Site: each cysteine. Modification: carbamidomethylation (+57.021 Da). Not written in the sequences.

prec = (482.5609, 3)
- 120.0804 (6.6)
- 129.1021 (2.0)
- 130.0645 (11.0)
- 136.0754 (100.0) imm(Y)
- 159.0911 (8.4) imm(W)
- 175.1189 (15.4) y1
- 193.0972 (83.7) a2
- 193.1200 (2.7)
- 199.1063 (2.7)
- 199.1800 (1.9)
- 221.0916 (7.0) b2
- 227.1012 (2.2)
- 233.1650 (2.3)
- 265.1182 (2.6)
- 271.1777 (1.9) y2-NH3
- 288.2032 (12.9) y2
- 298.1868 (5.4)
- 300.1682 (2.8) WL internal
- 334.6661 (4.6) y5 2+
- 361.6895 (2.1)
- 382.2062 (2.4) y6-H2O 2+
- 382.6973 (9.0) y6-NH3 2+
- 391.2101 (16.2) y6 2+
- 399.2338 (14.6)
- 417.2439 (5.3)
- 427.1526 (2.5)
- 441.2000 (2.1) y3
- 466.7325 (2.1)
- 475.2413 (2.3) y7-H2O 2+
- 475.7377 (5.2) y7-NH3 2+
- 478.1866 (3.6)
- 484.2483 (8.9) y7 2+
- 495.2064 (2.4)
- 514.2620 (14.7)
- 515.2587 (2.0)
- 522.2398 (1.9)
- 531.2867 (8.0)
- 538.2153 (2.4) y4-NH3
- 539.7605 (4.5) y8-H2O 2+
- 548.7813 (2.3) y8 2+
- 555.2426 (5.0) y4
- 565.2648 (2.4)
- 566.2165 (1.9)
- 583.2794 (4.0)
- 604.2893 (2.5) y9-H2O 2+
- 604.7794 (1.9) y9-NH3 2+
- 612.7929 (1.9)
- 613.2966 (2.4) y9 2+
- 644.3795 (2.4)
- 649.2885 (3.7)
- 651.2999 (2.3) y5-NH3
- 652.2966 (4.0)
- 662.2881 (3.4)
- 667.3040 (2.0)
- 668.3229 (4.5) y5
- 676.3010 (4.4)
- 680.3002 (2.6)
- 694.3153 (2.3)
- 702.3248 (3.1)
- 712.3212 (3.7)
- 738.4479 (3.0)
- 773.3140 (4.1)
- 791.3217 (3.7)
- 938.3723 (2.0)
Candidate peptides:
- GYEEWLLNEIR, carrying an aluminium ion in place of three protons (+23.958 Da) at an undetermined site | good, 90%
Neutral mass: 1444.661 Da

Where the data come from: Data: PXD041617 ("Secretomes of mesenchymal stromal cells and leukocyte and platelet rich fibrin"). Sample source (organism): Homo sapiens. Experimental condition: material: L-PRF conditioned medium; extract: conditioned medium, 3 kDa ultrafiltration. enzyme=trypsin. The peptide ions were fragmented by HCD; the mass spectrometer was LTQ Orbitrap Elite.